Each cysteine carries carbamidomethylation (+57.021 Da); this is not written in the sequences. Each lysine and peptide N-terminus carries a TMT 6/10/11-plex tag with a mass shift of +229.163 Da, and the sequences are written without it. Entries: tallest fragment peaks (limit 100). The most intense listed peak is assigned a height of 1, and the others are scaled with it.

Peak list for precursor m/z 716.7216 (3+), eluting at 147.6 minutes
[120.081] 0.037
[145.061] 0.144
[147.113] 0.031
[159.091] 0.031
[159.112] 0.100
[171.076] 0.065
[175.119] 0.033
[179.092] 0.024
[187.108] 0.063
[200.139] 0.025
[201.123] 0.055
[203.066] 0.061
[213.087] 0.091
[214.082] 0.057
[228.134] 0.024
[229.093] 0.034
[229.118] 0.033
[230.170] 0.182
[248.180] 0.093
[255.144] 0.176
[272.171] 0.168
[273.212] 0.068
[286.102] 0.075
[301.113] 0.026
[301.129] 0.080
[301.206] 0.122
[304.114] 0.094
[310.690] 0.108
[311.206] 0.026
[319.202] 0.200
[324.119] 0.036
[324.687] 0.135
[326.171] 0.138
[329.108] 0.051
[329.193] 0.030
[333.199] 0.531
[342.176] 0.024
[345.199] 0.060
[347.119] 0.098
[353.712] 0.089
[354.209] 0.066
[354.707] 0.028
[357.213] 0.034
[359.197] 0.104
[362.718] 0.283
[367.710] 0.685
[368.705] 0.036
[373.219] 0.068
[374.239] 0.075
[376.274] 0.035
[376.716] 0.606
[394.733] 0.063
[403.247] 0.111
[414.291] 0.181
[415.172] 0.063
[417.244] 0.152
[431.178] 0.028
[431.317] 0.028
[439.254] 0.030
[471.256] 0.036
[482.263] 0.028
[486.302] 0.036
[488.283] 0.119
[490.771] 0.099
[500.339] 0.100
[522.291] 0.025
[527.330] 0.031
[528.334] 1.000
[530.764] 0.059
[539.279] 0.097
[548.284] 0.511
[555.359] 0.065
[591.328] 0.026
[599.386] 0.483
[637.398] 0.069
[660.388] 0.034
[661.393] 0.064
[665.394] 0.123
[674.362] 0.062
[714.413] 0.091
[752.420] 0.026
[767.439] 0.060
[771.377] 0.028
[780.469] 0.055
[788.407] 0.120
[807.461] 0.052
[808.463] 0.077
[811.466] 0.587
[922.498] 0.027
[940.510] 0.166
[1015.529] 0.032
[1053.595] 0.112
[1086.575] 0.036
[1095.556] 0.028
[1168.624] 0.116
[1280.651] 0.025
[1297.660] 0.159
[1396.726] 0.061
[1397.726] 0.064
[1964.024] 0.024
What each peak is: 175.119 y1 +R | 272.171 y2 +P | 373.219 y3 +T | 486.302 y4 +L | 599.386 y5 +L | 714.413 y6 +D | 811.466 y7 +P | 940.510 y8 +E | 1053.595 y9 +I | 1168.624 y10 +D | 1297.660 y11 +E | 1396.726 y12 +V | 301.206 b1 +A | 414.291 b2 +L | 528.334 b3 +N | 665.394 b4 +H | 333.199 b4^2 | 752.420 b5 +S | 376.716 b5^2 | 490.771 b7^2 +VE | 1095.556 b8 +D | 548.284 b8^2 | 255.144 y2-17 | 922.498 y8-18 | 324.687 b4-17^2 | 367.710 b5-18^2 | 417.244 b6-18^2 | 482.263 b7-17^2 | 539.279 b8-18^2 | 273.212 a1 | 500.339 a3 | 637.398 a4 | 159.112 int(SV-28) | 187.108 int(SV) | 200.139 int(LN-28) | 201.123 int(VE-28) | 213.087 int(PD) | 228.134 int(LN) | 229.118 int(VE) | 326.171 int(PDL) | 431.178 int(SVED) | 439.254 int(PDLL) | 230.170 intact tag | 1397.726 y12 isotope
Proposed sequence: ALNHSVEDIEPDLLTPR [very high]
Modified residues: only the fixed ones
Mass error: +0.2 ppm
Explained intensity: 69%
Bond coverage: 16 of 16
Protein's organism: Homo sapiens
Observed mass: 2147.143 Da
Order not fixed by the main ion series: none

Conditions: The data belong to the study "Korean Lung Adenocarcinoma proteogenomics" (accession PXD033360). Organism(s): Homo sapiens. Experimental condition: material: lung tissue; clinical group: never-smoker lung adenocarcinoma without EGFR or ALK alteration; extract: tryptic peptides, high-pH reversed-phase fraction, global proteome; fraction: 24. Proteolytic enzyme: trypsin. The peptide ions were fragmented by HCD; the mass spectrometer was Q Exactive.